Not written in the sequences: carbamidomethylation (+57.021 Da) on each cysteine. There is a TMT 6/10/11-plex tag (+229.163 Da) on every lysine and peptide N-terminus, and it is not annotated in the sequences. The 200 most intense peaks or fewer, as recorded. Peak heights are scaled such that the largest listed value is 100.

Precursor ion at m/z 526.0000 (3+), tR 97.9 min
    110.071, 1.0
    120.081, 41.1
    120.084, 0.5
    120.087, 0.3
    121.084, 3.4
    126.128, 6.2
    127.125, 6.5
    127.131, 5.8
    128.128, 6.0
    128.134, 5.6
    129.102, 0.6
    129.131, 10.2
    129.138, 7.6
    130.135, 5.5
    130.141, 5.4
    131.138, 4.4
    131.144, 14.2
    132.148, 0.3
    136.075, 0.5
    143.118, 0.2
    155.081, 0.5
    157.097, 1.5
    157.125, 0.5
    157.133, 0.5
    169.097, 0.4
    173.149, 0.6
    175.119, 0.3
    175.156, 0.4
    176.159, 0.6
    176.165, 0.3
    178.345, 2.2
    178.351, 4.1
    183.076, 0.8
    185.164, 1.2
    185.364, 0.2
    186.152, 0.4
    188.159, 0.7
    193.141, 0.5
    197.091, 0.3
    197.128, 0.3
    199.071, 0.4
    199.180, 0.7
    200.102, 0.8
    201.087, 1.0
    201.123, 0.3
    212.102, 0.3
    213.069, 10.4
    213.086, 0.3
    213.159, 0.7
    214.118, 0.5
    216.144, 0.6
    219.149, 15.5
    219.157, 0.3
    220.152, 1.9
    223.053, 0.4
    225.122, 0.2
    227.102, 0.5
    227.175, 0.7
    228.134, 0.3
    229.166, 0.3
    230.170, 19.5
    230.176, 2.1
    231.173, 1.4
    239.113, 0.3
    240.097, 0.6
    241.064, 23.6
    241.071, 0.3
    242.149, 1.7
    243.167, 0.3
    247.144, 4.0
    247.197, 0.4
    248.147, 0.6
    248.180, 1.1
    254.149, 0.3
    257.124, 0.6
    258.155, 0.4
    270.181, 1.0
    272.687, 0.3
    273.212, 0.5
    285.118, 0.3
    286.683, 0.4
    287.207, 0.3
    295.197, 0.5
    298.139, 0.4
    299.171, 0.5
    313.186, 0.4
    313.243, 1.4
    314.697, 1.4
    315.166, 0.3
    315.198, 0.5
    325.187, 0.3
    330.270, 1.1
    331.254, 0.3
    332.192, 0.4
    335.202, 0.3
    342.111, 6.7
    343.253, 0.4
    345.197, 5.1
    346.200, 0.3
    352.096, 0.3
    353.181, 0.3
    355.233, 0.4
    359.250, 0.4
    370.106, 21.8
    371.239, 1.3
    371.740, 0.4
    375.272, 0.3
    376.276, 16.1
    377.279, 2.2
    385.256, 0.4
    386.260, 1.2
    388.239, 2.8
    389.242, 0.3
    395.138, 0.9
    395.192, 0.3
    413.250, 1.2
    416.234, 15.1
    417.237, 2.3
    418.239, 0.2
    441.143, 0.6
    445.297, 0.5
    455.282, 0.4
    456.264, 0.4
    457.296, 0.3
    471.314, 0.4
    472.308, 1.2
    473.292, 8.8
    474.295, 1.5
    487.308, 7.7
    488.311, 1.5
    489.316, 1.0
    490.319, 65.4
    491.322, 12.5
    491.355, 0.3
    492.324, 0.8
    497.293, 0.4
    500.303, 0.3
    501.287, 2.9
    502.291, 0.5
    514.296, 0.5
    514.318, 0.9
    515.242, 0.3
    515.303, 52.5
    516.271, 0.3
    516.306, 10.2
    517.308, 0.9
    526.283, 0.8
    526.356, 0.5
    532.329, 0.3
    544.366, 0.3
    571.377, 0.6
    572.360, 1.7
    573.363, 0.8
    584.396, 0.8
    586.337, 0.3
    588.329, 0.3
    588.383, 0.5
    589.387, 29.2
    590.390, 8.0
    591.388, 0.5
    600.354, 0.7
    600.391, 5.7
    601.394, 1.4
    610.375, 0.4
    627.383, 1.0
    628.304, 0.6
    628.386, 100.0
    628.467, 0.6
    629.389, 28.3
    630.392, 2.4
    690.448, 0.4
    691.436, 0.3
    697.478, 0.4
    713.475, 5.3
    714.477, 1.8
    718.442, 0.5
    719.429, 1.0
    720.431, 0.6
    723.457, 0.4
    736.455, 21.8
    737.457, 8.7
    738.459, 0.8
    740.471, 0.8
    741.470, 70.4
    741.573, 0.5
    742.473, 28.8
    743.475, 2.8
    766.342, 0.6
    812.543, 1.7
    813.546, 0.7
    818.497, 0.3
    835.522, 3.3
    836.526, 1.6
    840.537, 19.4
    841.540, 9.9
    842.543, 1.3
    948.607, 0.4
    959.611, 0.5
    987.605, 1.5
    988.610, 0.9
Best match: DAVLLVFVNK
Conf.: 99%
PTMs: only the fixed ones | Formula: C69[13C]8H128N14[15N]2O18 | Monoisotopic mass: 1574.9802 Da | Explained intensity: 85% | Backbone bonds with an ion: 9 of 9 | Residues the ladder does not order: none
Assigned peaks:
- 120.081: immonium F
- 121.084: immonium F isotope
- 126.128: reporter
- 127.125: reporter
- 127.131: reporter
- 128.128: reporter
- 128.134: reporter
- 129.131: reporter
- 129.138: reporter
- 130.135: reporter
- 130.141: reporter
- 131.138: reporter
- 131.144: reporter
- 132.148: reporter isotope
- 185.164: int(VL-CO)
- 199.180: int(LL-CO)
- 213.159: int(VL)
- 214.118: int(VN)
- 219.149: int(VF-CO)
- 220.152: int(VF-CO) isotope
- 227.175: int(LL)
- 230.170: whole tag
- 231.173: whole tag isotope
- 247.144: int(VF)
- 248.147: int(VF) isotope
- 286.683: y3-NH3(2+)
- 295.197: y3(2+)
- 345.197: b1
- 346.200: b1 isotope
- 359.250: y1-NH3
- 376.276: y1
- 377.279: y1 isotope
- 388.239: a2
- 389.242: a2 isotope
- 416.234: b2
- 417.237: b2 isotope
- 418.239: b2 2nd isotope
- 472.308: y2-H2O
- 473.292: y2-NH3
- 474.295: y2-NH3 isotope
- 487.308: a3
- 488.311: a3 isotope
- 490.319: y2
- 491.322: y2 isotope
- 492.324: y2 2nd isotope
- 497.293: b3-H2O
- 515.303: b3
- 516.306: b3 isotope
- 517.308: b3 2nd isotope
- 571.377: y3-H2O
- 572.360: y3-NH3
- 573.363: y3-NH3 isotope
- 589.387: y3
- 590.390: y3 isotope
- 591.388: y3 2nd isotope
- 600.391: a4
- 601.394: a4 isotope
- 610.375: b4-H2O
- 628.386: b4
- 629.389: b4 isotope
- 630.392: b4 2nd isotope
- 713.475: a5
- 714.477: a5 isotope
- 718.442: y4-H2O
- 719.429: y4-NH3
- 720.431: y4-NH3 isotope
- 723.457: b5-H2O
- 736.455: y4
- 737.457: y4 isotope
- 738.459: y4 2nd isotope
- 741.470: b5
- 742.473: b5 isotope
- 743.475: b5 2nd isotope
- 812.543: a6
- 813.546: a6 isotope
- 818.497: y5-NH3
- 835.522: y5
- 836.526: y5 isotope
- 840.537: b6
- 841.540: b6 isotope
- 842.543: b6 2nd isotope
- 948.607: y6
- 959.611: a7
- 987.605: b7
- 988.610: b7 isotope

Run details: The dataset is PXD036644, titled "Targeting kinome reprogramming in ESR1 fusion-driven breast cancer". The study's record names Homo sapiens and Mus musculus. The sample: material: patient-derived xenograft tumor; clinical group: ER-positive breast cancer; fraction: 04. The protease here was trypsin. How were the spectra acquired? On LTQ Orbitrap, using HCD.